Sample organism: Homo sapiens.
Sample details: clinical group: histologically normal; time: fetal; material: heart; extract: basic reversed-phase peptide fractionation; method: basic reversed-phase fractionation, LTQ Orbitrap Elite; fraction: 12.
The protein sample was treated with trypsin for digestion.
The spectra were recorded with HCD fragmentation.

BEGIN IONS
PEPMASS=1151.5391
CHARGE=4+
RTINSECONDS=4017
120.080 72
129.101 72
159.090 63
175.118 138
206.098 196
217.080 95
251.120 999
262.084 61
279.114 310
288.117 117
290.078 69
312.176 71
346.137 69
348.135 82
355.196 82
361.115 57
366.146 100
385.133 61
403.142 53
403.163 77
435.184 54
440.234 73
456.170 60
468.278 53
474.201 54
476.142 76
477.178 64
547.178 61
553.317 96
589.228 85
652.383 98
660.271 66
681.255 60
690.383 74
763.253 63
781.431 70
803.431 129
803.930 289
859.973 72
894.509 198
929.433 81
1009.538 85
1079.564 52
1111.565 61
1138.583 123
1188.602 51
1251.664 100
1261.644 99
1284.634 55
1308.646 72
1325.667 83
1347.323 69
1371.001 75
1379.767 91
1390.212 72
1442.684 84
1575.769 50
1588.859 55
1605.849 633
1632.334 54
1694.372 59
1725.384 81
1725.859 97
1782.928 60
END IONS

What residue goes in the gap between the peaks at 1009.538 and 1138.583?
The interval measures 129.045 and matches glutamate (E), residue mass 129.043.

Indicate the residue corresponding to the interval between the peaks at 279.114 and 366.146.
That is a gap of 87.032, so it matches serine (S) (residue mass 87.032).

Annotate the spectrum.
120.08 (F immonium); 159.09 (W immonium); 175.12 (y1); 217.08 (int(SE)); 251.12 (a2); 262.08 (int(NM[Oxidation])); 279.11 (b2); 288.12 (int(SEA)); 290.08 (int(C[Carbamidomethyl]E)); 312.18 (y2); 348.14 (b3-H2O); 355.20 (int(PEK)); 361.12 (int(AC[Carbamidomethyl]E)); 366.15 (b3); 403.14 (int(SEAD)); 403.16 (int(C[Carbamidomethyl]EL)); 435.18 (int(FSEA)); 440.23 (y3); 468.28 (int(IPEK)); 474.20 (int(AC[Carbamidomethyl]EL)); 476.14 (int(DAC[Carbamidomethyl]E)); 477.18 (b4-H2O); 553.32 (y4); 652.38 (y5); 681.26 (b6); 690.38 (y11^2+); 781.43 (y6); 803.43 (y13^2+); 859.97 (y14^2+); 894.51 (y7); 1009.54 (y8); 1079.56 (y18-CH4SO^2+); 1111.57 (y18^2+); 1138.58 (y9); 1251.66 (y10); 1284.63 (y30^3+); 1379.77 (y11); 1575.77 (y25^2+); 1605.85 (y13); 1632.33 (y26^2+)

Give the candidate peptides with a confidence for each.
* MFSEADAC[Carbamidomethyl]ELWIDEKEQWLNNM[Oxidation]QIPEKLEDLEVIQHR: fairly confident, 90%

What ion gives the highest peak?
The peak at m/z 251.120 is assigned to a2, which represents the first 2 residues (MF), charge 1+, minus CO.

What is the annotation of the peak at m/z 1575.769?
m/z 1575.769: y25^2+, the last 25 residues (DEKEQWLNNMQIPEKLEDLEVIQHR), charge 2+.

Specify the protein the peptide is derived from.
Spectrin beta chain, non-erythrocytic 1 (SPTBN1, Q01082), residues 854 to 890.